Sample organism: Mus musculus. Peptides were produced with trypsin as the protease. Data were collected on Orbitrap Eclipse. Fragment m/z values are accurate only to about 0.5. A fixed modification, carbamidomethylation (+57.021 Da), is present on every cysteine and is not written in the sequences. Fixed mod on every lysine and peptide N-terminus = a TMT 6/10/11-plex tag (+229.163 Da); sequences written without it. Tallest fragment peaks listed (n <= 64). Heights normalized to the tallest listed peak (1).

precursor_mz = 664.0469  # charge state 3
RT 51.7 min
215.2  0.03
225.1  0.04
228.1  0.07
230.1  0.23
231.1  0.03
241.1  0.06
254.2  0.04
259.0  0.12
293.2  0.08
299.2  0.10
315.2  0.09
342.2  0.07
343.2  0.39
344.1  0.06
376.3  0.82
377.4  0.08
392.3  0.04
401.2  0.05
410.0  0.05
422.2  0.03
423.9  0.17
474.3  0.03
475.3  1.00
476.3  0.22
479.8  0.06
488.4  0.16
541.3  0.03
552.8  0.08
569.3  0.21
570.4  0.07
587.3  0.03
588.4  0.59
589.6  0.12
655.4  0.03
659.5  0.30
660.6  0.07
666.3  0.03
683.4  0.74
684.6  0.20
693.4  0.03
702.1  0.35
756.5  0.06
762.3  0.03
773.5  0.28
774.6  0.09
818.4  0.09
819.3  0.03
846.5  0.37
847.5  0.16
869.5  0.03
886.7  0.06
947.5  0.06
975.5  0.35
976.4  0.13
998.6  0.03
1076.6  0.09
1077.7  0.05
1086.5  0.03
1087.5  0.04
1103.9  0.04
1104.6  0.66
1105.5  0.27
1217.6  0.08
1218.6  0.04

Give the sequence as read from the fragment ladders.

Precursor m/z 664.0469 at 3+ works out to 1989.119 Da neutral mass.

The y ladder begins at 19.018 (water plus a proton) and is read from the C-terminus:
y1 376.3: +357.3 = K(+229.16)
y2 475.3: +99.0 = V
y3 588.4: +113.1 = L/I
y4 659.5: +71.1 = A
y5 773.5: +114.0 = N
y6 886.7: +113.2 = L/I
Step from the last y ion to MH+: 1103.4 = an unresolved gap

b ladder, read from the N-terminal end, beginning with a proton (1.007):
b1 343.2: +342.2 = L/I with the terminal +229.16
b3 569.3: +226.1 = a gap that could be E + P, or L/I + L/I
b4 683.4: +114.1 = N
b5 846.5: +163.1 = Y
b6 975.5: +129.0 = E
b7 1104.6: +129.1 = E
b8 1217.6: +113.0 = L/I

The steps fix L[gap 226.1]NYEELNALVK, where a mass stands for residues that they leave open. Each L may be isoleucine.

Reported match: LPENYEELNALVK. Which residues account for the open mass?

PE accounts for the 226.1 gap (calc. 226.095).
The peptide's calculated mass is 1989.119 Da.

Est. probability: 0.99
Labelled peaks: 376.3: y1; 475.3: y2; 588.4: y3; 659.5: y4; 773.5: y5; 886.7: y6; 343.2: b1; 569.3: b3; 683.4: b4; 846.5: b5; 423.9: b5(2+); 975.5: b6; 488.4: b6(2+); 1104.6: b7; 552.8: b7(2+); 1217.6: b8; 702.1: b10(2+); 756.5: y5-17; 998.6: y7-17; 422.2: b2-18; 1086.5: b7-18; 1087.5: b7-17; 315.2: a1; 541.3: a3; 655.4: a4; 818.4: a5; 377.4: y1 iso1; 476.3: y2 iso1; 660.6: y4 iso1; 774.6: y5 iso1; 847.5: b5 iso1; 976.4: b6 iso1; 1105.5: b7 iso1; 1218.6: b8 iso1